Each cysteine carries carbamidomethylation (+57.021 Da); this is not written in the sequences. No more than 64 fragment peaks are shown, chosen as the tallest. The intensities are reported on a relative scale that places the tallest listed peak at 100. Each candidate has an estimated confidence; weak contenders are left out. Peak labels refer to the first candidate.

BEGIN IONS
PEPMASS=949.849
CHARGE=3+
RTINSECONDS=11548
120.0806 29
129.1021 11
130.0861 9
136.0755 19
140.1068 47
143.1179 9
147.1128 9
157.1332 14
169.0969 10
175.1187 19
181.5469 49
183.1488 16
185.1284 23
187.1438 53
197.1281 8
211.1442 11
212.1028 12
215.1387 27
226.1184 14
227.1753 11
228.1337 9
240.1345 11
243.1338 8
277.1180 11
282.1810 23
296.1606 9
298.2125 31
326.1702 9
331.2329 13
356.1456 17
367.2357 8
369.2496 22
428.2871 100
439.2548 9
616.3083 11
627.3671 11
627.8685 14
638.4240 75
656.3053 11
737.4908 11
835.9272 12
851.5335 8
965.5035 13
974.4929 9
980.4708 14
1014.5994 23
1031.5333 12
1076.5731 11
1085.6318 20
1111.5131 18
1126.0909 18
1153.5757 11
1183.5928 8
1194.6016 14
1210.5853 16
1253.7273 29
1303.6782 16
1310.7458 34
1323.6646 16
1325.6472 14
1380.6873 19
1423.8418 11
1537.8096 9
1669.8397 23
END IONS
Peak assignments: [(147.11, "y1"), (331.23, "y2"), (428.29, "y3"), (638.42, "y5"), (737.49, "y6"), (369.25, "y6(2+)"), (851.53, "y7"), (1014.60, "y8"), (1085.63, "y9"), (1253.73, "y11"), (627.37, "y11(2+)"), (1310.75, "y12"), (1423.84, "y13"), (215.14, "b2"), (1194.60, "b10"), (1325.65, "b11"), (1537.81, "b13"), (129.10, "y1-H2O"), (130.09, "y1-NH3"), (197.13, "b2-H2O"), (187.14, "a2"), (169.10, "internal PA"), (183.15, "internal IP-CO"), (211.14, "internal IP"), (226.12, "internal GPA"), (240.13, "internal PAA"), (277.12, "internal FE"), (282.18, "internal PK[+56.0262]"), (367.24, "internal VLGP"), (616.31, "internal PAAYNV"), (120.08, "imm F"), (136.08, "imm Y"), (627.87, "y11(2+)+i")]
Proposed sequence: TIPYSDKLFEMVLGPAAYNVPLPK[+56.0262]K [0.90]
PTMs: propionylation on K24 | Formula: C135H211N29O36S | Intensity explained: 58% | Bond coverage: 14 of 24 | Taxon: Homo sapiens

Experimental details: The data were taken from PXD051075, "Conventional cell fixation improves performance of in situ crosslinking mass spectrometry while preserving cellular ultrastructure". The study's record names Escherichia coli and Homo sapiens. Experimental condition: strain: A549; material: cells; treatment: 4% formaldehyde fixation; dose: 1 mM labeling reagent; time: 30 min labeling; medium: Ham's F-12K with 10% FBS. Protease: trypsin. Acquired on Orbitrap Eclipse with HCD.